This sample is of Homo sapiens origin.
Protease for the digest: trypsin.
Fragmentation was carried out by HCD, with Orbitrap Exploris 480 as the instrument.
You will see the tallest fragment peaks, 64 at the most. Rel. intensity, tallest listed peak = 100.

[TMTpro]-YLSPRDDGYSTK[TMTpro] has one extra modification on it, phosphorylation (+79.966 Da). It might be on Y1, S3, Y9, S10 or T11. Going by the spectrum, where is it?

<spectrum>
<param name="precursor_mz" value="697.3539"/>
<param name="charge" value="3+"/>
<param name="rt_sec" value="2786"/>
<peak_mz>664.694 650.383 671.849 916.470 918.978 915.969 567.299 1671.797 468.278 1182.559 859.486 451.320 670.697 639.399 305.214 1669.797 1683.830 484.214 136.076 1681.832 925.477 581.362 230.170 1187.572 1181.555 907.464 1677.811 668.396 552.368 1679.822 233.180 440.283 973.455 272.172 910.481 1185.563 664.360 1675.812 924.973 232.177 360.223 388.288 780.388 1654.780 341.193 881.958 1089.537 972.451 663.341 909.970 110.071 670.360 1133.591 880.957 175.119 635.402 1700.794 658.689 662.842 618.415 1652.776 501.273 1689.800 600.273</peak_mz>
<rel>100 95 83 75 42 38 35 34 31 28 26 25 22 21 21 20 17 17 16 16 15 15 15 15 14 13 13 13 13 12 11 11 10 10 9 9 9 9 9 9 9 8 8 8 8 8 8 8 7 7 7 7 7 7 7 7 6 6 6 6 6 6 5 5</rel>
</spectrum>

The modification is on S3: [TMTpro]-YLS[Phospho]PRDDGYSTK[TMTpro]. A modification at S3 accounts for b1 at 468.278 and b2 at 581.362, whereas one at Y1 does not. Looking at y9(2+) at 671.849, y5 at 859.486 and y7 at 1089.537, the match is with S3, not with Y9. Modification at S3 explains y3 at 639.399, y9(2+) at 671.849 and y5 at 859.486; modification at S10 does not.

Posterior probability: 99%
Matched peaks:
136.08 immonium Y
305.21 tag ion
440.28 a1
451.32 y1
468.28 b1
484.21 PRDD internal
552.37 y2
567.30 b7-H3PO4(2+)
581.36 b2
639.40 y3
650.38 b3-H3PO4
662.84 y9-H2O(2+)
663.34 y9-NH3(2+)
664.69 precursor-H3PO4(3+)
671.85 y9(2+)
859.49 y5
1089.54 y7
1133.59 b7-H3PO4